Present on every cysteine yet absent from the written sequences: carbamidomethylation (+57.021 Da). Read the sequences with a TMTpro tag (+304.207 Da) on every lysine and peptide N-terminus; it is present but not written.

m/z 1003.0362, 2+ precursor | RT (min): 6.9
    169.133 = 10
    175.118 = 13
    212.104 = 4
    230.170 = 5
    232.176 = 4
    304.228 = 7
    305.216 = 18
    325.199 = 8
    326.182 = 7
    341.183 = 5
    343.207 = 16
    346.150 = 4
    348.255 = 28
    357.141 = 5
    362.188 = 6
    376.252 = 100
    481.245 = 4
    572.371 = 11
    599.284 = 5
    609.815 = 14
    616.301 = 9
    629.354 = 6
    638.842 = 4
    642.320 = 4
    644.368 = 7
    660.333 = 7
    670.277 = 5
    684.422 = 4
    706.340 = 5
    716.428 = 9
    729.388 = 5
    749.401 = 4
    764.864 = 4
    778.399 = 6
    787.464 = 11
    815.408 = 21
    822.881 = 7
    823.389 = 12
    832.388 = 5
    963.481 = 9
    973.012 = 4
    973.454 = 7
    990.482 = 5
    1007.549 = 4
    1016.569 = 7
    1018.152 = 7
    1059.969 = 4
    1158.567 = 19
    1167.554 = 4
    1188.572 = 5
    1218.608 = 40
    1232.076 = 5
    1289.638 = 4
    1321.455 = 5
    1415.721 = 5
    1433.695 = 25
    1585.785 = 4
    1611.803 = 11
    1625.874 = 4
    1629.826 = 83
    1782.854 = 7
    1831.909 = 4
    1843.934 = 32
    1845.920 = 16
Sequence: APVGSAPGTSFLGSEPAR, firm, 99%
Molecular formula: C82[13C]7H142N22[15N]2O28; Calculated monoisotopic mass: 2004.0601 Da; Mass error: -1.1 ppm; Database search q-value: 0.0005; Source protein: Phytanoyl-CoA dioxygenase domain-containing protein 1 (PHYHD1, Q5SRE7); Taxon: Homo sapiens; Residues the ladder does not order: P2-V3, G4-S5, P7-T9, S10-F11, G13-E15, P16-A17
Fragment annotation: 175.118 is y1, 305.216 is whole tag, 325.199 is y3-18, 326.182 is y3-17, 341.183 is internal PVGS, 343.207 is y3, 348.255 is a1, 376.252 is b1, 572.371 is b3, 599.284 is y6-17, 609.815 is y12^2, 616.301 is y6, 716.428 is b5, 729.388 is y7, 787.464 is b6, 815.408 is y17^2, 963.481 is y9, 1218.608 is y12, 1289.638 is y13, 1433.695 is y15, 1611.803 is y17-18, 1629.826 is y17

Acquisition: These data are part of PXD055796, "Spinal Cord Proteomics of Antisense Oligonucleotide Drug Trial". This sample is of Homo sapiens origin. Urea lysis, LysC/trypsin digestion, HLB desalting, TMT labelling with a pooled internal standard per batch, high-pH reversed-phase offline fractionation, nano C18 180-min gradient, data-dependent HCD MS/MS on Orbitrap Astral. Recorded for this sample: run type: fraction series; material: spinal cord tissue; extract: high-pH reversed-phase peptide fraction; fraction: 87. enzyme=trypsin. Data were collected with HCD fragmentation on Orbitrap Astral.